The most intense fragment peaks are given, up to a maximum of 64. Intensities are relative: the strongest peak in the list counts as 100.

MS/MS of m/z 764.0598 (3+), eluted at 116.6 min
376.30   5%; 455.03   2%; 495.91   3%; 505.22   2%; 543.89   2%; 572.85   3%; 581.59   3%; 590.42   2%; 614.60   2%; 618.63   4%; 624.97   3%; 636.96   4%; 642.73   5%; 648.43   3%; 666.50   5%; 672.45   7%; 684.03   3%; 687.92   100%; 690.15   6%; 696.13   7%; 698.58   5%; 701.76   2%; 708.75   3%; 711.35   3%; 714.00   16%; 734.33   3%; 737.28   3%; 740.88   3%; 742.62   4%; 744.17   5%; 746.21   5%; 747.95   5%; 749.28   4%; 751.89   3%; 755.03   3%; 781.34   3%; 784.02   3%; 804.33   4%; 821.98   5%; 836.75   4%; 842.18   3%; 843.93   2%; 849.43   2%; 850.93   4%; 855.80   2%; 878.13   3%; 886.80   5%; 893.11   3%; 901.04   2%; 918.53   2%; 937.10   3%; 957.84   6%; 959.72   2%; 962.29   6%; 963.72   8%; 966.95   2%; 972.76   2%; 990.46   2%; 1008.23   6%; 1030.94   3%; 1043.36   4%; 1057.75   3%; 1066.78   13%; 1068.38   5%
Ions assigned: y7 (590.42), b6 (990.46)
Proposed sequence: (tmt)-SGK(ac)FLWNGSGPQGLATAAADA
Reliability: highly likely, 90%
Modifications: a TMT 6/10/11-plex tag on the N-terminus and acetylation on K3
Calculated monoisotopic mass: 2289.1593 Da
Bonds covered: 2 of 20
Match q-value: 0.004
Organism: Homo sapiens
Observed mass: 2289.158 Da
Residues whose order the peaks leave open: S1-W6, N7-L14, A15-A21

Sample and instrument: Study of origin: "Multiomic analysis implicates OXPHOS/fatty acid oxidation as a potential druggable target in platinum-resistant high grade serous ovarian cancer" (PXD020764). The biological source of the sample is Homo sapiens. Experimental condition: material: cells; health: high grade serous ovarian cancer; extract: acetyl-lysine peptide enrichment (acetylome); multiplexed conditions: cell line pairs (platinum-sensitive and resistant), carboplatin 8 h, 24 h or vehicle, plus bridge channel. Digestion: trypsin. How were the spectra acquired? On Orbitrap Fusion, using CID. Expect fragment mass errors of up to 0.5 m/z.